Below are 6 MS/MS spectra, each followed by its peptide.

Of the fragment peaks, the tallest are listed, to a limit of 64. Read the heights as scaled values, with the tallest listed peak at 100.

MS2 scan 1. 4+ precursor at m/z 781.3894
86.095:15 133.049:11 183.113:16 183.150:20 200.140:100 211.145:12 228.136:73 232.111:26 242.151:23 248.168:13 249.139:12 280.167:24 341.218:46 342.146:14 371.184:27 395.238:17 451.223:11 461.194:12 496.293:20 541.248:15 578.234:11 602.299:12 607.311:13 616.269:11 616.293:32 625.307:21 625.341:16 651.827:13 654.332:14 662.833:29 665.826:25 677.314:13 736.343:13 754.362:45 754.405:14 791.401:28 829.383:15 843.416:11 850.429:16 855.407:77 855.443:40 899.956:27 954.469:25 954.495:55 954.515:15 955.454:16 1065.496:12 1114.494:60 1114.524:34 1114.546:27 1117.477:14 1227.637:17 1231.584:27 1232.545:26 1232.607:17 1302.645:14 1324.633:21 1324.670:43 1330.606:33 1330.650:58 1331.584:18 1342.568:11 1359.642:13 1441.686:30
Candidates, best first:
1) NIIQPPSC(cam)VLHYYNVPLC(cam)VTEETFTK	90%
Modified residues: carbamidomethylation on C8 and carbamidomethylation on C18; Molecular formula: C141H216N34O42S2; Share of listed intensity explained: 38%; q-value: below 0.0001; Order taken from the database: N1-I2, Q4-N14, P16-L17, E22-K26
Assignments: 86.095 is imm. L/I; 200.140 is a(2); 228.136 is b(2); 341.218 is b(3); 578.234 is internal-HYYN; 607.311 is y(5)-H2O; 625.307 is y(5); 654.332 is internal-PPSC(cam)VL; 662.833 is y(11)²⁺; 736.343 is y(6)-H2O; 754.362 is y(6); 850.429 is b(14)²⁺; 855.407 is y(7); 899.956 is b(15)²⁺; 954.469 is y(8); 1114.494 is y(9); 1324.633 is y(11)

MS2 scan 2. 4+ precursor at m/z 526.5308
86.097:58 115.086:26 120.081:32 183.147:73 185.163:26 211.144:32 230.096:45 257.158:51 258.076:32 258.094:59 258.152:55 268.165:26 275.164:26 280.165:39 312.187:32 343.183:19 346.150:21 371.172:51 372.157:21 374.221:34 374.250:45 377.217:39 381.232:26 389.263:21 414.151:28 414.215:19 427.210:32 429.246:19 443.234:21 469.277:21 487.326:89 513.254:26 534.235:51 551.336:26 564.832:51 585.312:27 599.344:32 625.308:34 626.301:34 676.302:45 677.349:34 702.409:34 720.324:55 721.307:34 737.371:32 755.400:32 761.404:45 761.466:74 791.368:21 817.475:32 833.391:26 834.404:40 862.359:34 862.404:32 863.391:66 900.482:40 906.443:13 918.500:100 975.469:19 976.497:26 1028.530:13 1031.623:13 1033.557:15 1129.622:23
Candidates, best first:
1) AAPC(cam)IYWLPLTDSQIVQK	90%
Modified residues: carbamidomethylation on C4; Molecular formula: C97H151N23O27S; Share of listed intensity explained: 25%; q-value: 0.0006; Order taken from the database: A1-I5, P9-L10, T11-D12, S13-Q14, I15-K18
Assignments: 86.097 is imm. L/I; 115.086 is a(2); 469.277 is internal-QIVQ; 487.326 is y(4); 513.254 is b(5); 676.302 is b(6); 702.409 is y(6); 720.324 is internal-PC(cam)IYW; 834.404 is a(7); 862.404 is b(7); 900.482 is y(8)-H2O; 918.500 is y(8); 975.469 is b(8)

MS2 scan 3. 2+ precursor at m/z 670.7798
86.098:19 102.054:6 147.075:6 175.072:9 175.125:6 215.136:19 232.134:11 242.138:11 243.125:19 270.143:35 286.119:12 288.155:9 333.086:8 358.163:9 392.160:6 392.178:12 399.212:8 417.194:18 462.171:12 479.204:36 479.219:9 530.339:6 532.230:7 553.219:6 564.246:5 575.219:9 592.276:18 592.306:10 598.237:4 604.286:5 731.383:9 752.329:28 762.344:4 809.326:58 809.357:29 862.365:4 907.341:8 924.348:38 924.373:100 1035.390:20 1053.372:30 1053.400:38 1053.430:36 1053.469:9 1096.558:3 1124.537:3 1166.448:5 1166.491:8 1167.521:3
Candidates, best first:
1) SSLEDGC(cam)LSC(cam)GR	99%
Modified residues: carbamidomethylation on C7 and carbamidomethylation on C10; Molecular formula: C50H85N17O22S2; Share of listed intensity explained: 60%; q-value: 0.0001; Order taken from the database: C10-G11
Assignments: 86.098 is imm. L/I; 102.054 is imm. E; 147.075 is a(2); 175.072 is b(2); 270.143 is b(3)-H2O; 288.155 is b(3); 333.086 is internal-DGC(cam); 358.163 is internal-LED; 392.178 is y(3); 417.194 is b(4); 462.171 is y(4)-NH3; 479.204 is y(4); 532.230 is b(5); 592.276 is y(5); 752.329 is y(6); 809.326 is y(7); 862.365 is b(8); 907.341 is y(8)-NH3; 924.373 is y(8); 1035.390 is y(9)-H2O; 1053.400 is y(9); 1166.448 is b(11); 1166.491 is y(10)

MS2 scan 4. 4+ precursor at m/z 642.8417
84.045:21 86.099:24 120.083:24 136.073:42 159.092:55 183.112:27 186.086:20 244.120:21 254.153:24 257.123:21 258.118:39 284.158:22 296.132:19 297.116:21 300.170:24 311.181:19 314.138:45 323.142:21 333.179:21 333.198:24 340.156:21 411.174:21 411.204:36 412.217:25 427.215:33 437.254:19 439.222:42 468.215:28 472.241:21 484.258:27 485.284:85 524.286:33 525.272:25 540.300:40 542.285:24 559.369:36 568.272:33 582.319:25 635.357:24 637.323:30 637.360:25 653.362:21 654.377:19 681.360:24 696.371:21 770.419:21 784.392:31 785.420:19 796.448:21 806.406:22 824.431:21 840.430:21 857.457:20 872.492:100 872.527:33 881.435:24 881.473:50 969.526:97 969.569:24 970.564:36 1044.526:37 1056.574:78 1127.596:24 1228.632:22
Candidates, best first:
1) AGQTVTIWAANAGVTASPPTDLIWK	90%
Modified residues: none; Molecular formula: C117H182N30O35; Share of listed intensity explained: 39%; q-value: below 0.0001; Order taken from the database: A1-Q3, T4-W8, N11-T15, P19-D21, W24-K25
Assignments: 84.045 is imm. Q-NH3; 86.099 is imm. L/I; 159.092 is imm. W; 257.123 is b(3); 314.138 is internal-PTD; 333.198 is y(2); 340.156 is b(4)-H2O; 439.222 is b(5)-H2O; 485.284 is y(8)²⁺; 559.369 is y(4); 637.360 is internal-PPTDLI; 653.362 is b(7)-H2O; 785.420 is y(15)²⁺; 840.430 is b(8)-NH3; 857.457 is b(8); 872.492 is y(7); 969.526 is y(8); 1056.574 is y(9); 1127.596 is y(10)

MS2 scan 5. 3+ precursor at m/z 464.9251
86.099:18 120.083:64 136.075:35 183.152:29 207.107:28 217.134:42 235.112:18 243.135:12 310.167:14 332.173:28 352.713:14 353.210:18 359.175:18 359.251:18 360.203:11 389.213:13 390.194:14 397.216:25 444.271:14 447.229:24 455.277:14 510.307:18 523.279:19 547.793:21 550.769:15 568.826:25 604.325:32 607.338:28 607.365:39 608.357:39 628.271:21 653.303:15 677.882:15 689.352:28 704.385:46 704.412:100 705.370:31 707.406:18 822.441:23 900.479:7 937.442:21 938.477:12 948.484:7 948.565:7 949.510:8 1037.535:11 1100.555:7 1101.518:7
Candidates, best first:
1) FSPIPFPPLSYK	85%
Modified residues: none; Molecular formula: C71H101N13O16; Share of listed intensity explained: 22%; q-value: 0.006; Order taken from the database: F1-S2, P3-F6, P8-K12
Assignments: 86.099 is imm. L/I; 120.083 is imm. F; 136.075 is imm. Y; 235.112 is b(2); 607.338 is y(5); 689.352 is b(6); 704.385 is y(6)

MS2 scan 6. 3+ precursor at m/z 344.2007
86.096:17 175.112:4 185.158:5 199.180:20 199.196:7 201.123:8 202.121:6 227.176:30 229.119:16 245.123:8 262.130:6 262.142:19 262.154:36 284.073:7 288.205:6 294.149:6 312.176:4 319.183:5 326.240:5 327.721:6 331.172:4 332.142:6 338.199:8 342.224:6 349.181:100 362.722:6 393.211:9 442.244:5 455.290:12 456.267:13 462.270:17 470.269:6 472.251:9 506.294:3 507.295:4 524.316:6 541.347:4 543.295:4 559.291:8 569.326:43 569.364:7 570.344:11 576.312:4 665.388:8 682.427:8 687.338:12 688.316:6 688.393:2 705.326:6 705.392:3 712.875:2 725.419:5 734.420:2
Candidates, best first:
1) LIVENLSSR	99%
Modified residues: none; Molecular formula: C44H79N13O15; Share of listed intensity explained: 65%; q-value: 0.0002; Order taken from the database: S8-R9
Assignments: 86.096 is imm. L/I; 199.180 is a(2); 201.123 is internal-LS; 227.176 is b(2); 229.119 is internal-VE; 245.123 is y(2)-NH3; 262.154 is y(2); 326.240 is b(3); 331.172 is y(3)-H2O; 338.199 is parent-H2O³⁺; 349.181 is y(3); 455.290 is b(4); 462.270 is y(4); 559.291 is y(5)-NH3; 569.326 is b(5); 576.312 is y(5); 665.388 is b(6)-NH3; 682.427 is b(6); 687.338 is y(6)-H2O; 688.316 is y(6)-NH3

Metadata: Sample organism: Homo sapiens. Deep single-shot proteome profiling of a human induced pluripotent stem cell line using a two-meter monolithic silica C18 capillary column without prefractionation. There are no experimental groups; runs appear to be repeated analyses of three samples. Protease: trypsin. What were the spectra measured on? TripleTOF 5600.